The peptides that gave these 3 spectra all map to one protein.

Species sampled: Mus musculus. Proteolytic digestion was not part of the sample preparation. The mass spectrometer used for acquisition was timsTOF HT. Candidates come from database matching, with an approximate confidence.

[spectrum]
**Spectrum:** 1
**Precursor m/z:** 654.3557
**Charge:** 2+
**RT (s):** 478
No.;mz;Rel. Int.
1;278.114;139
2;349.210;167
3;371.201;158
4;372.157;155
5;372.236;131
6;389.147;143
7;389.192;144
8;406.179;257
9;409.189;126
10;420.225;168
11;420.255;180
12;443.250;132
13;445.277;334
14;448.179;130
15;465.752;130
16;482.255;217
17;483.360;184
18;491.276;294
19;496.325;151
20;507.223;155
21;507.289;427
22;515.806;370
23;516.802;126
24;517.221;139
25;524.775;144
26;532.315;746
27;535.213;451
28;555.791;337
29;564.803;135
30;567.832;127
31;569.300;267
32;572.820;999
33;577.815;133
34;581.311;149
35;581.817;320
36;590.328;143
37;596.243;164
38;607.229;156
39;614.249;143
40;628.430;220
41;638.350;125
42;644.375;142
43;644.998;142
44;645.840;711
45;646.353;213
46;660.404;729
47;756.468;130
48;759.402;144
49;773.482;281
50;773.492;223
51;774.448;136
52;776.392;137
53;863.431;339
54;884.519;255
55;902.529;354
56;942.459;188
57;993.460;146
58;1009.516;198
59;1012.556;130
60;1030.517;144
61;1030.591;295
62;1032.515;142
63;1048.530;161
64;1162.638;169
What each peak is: 572.820 is y10++; 532.315 is y5; 660.404 is y6; 645.840 is precursor-NH3++; 535.213 is b4; 507.289 is y9-NH3++; 515.806 is y9++; 902.529 is y8; 863.431 is b7; 445.277 is y4; 1030.591 is y9; 406.179 is b3; 884.519 is y8-H2O; 773.492 is y7; 1048.530 is b9; 507.223 is a4; 581.311 is b10++; 524.775 is b9++; 1030.517 is b9-H2O; 389.147 is b3-NH3; 278.114 is b2; 776.392 is b6; 443.250 is y8-NH3++; 756.468 is y7-NH3
Putative IDs:
  YNQELKSKGIQ, probability 99%

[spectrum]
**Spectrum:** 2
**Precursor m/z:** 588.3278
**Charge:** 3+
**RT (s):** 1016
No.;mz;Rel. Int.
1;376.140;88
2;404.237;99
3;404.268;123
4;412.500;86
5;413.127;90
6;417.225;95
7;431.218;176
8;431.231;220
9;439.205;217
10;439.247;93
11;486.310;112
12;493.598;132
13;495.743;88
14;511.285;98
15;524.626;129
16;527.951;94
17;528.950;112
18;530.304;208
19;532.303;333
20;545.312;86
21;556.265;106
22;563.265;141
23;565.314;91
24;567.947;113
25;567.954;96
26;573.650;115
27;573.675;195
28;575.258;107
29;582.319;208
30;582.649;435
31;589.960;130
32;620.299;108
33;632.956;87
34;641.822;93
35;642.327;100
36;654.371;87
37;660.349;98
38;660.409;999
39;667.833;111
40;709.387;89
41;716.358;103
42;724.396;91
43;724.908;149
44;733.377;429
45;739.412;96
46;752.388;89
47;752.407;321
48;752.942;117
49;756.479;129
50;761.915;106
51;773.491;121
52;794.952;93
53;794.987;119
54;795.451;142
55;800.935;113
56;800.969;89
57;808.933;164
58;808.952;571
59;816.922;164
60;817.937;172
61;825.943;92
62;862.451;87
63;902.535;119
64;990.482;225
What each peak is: 660.409 is y6; 808.952 is b13++; 582.649 is precursor-NH3+++; 733.377 is b5; 532.303 is y5; 752.407 is b12++; 990.482 is b7; 582.319 is precursor-H2O+++; 431.218 is b6++; 816.922 is y13-NH3++; 773.491 is y7; 902.535 is y8; 620.299 is int. WRYN; 716.358 is b5-NH3; 439.247 is b3-NH3; 495.743 is b7++
Putative IDs:
  IWRYNQELKSKGIQ, probability 99%

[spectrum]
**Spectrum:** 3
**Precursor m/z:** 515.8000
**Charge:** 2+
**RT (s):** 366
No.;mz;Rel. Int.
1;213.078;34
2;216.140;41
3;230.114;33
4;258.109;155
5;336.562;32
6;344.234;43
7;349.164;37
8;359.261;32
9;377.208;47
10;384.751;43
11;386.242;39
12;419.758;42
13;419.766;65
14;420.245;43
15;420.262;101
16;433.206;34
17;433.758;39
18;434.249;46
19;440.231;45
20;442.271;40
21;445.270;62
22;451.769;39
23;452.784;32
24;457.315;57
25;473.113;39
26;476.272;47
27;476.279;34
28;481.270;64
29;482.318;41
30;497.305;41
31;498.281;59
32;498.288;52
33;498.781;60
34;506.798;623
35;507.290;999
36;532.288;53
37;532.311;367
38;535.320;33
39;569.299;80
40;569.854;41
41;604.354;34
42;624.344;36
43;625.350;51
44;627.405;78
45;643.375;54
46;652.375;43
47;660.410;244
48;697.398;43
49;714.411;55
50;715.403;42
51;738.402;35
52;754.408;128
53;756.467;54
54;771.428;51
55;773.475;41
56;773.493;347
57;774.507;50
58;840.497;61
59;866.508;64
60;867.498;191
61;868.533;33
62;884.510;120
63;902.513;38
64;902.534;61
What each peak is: 507.290 is precursor-NH3++; 506.798 is precursor-H2O++; 532.311 is y5; 773.493 is y7; 660.410 is y6; 867.498 is b8-NH3; 258.109 is b2; 754.408 is b7-NH3; 884.510 is b8; 569.299 is b5-NH3; 481.270 is b4-H2O; 866.508 is b8-H2O; 445.270 is y4; 902.534 is y8; 457.315 is int. LKSK; 714.411 is b6; 756.467 is y7-NH3; 643.375 is y6-NH3; 771.428 is b7; 434.249 is b8-NH3++; 697.398 is b6-NH3; 386.242 is int. SKGI; 433.758 is b8-H2O++; 451.769 is y8++; 230.114 is a2
Putative IDs:
  QELKSKGIQ, probability 99%

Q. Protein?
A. Mitochondrial pyruvate carrier 2 (Mpc2, Q9D023).

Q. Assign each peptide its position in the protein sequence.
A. IWRYNQELKSKGIQ (114-127), YNQELKSKGIQ (117-127), QELKSKGIQ (119-127).

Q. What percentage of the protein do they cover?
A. 11% coverage, from 14 of 127 residues.